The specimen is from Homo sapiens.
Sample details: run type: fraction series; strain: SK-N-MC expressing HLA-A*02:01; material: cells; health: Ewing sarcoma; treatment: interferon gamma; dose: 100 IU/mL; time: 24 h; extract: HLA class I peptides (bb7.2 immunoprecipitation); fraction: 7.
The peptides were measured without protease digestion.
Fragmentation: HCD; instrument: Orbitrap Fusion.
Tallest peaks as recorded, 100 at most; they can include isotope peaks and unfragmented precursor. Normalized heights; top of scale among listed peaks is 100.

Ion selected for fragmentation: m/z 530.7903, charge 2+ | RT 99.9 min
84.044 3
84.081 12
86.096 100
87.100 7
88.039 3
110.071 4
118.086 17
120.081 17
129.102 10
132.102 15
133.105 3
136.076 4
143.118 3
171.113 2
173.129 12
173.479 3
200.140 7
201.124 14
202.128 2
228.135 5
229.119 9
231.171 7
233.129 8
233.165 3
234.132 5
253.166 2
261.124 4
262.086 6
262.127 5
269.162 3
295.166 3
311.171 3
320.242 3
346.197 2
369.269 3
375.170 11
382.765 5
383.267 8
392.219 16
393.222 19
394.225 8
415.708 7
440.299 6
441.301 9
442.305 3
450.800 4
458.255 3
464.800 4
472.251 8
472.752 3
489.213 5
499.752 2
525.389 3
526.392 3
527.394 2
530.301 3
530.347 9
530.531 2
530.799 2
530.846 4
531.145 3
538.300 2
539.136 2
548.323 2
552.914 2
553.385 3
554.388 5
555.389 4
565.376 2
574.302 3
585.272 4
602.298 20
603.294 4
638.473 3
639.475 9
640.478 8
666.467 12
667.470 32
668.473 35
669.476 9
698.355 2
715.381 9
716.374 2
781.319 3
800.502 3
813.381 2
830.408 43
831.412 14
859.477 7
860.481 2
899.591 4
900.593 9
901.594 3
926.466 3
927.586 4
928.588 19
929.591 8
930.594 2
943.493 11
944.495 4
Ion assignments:
118.086,y1
231.171,y2
346.197,y3
228.135,b2
375.170,b3
489.213,b4
602.298,b5
715.381,b6
830.408,b7
943.493,b8
311.171,b3-CH4SO
538.300,b5-CH4SO
585.272,b5-NH3
698.355,b6-NH3
813.381,b7-NH3
926.466,b8-NH3
200.140,a2
574.302,a5
86.096,immonium L/I
88.039,immonium D
87.100,immonium L/I isotope
831.412,b7 isotope
944.495,b8 isotope
Peptide call: NIM(ox)NIIDIV
Reliability: doubtful, 35%
Close rivals: NIM(ox)NLIDIV, doubtful, 30%; NIM(ox)NIIDLV, doubtful, 30%
The I/L forms fit the peaks equally well.
Looks chimeric with: GLLRIIPYL [z=2] - y1 132.102, b2 171.113, y2 295.166, y3 392.219, b4 440.299, b5 553.385, b6 666.467